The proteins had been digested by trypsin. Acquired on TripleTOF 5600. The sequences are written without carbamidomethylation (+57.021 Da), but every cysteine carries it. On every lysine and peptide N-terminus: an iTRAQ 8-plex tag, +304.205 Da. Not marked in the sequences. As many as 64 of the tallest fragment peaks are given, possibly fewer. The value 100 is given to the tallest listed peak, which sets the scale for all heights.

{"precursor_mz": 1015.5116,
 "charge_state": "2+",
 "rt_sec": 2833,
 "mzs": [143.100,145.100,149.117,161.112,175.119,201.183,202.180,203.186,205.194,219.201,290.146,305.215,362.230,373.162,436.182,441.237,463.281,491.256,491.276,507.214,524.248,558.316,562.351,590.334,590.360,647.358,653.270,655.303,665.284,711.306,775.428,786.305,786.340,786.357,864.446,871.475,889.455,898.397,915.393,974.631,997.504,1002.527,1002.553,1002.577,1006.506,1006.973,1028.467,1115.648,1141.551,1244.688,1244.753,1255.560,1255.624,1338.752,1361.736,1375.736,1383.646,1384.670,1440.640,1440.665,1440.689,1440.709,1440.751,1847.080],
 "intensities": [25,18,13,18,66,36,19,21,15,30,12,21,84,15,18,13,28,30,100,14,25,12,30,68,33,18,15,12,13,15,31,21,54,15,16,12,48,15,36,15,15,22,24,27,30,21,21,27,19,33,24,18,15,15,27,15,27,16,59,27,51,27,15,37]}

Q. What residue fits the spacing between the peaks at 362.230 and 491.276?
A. The distance between the peaks is 129.046, which fits the residue mass of glutamate (E), 129.043.

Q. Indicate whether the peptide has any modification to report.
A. No modification to report.

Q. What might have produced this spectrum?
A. GEVGQNLLEMMAYDR (confidence 99%)

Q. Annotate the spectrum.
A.
- y1, 175.119
- y2, 290.146
- tag ion, 305.215
- b1, 362.230
- y3-NH3, 436.182
- a2, 463.281
- b2, 491.276
- y4-NH3, 507.214
- y4, 524.248
- a3, 562.351
- b3, 590.334
- b4, 647.358
- b5, 775.428
- y6, 786.340
- b6, 889.455
- b7, 1002.553
- prec-H2O^2, 1006.506
- prec-NH3^2, 1006.973
- y8, 1028.467
- b8, 1115.648
- y9, 1141.551
- b9, 1244.688
- y10, 1255.560
- b10, 1375.736
- y11, 1383.646
- y12, 1440.665

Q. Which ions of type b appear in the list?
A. b1, b2, b3, b4, b5, b6, b7, b8, b9 and b10.

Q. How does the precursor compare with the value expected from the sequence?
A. The calculated value is m/z 1015.5031, and the resulting error is +8.4 ppm.

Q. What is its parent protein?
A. RAN binding protein 2 (RANBP2, A0ABI7W1R7), residues 336 to 350.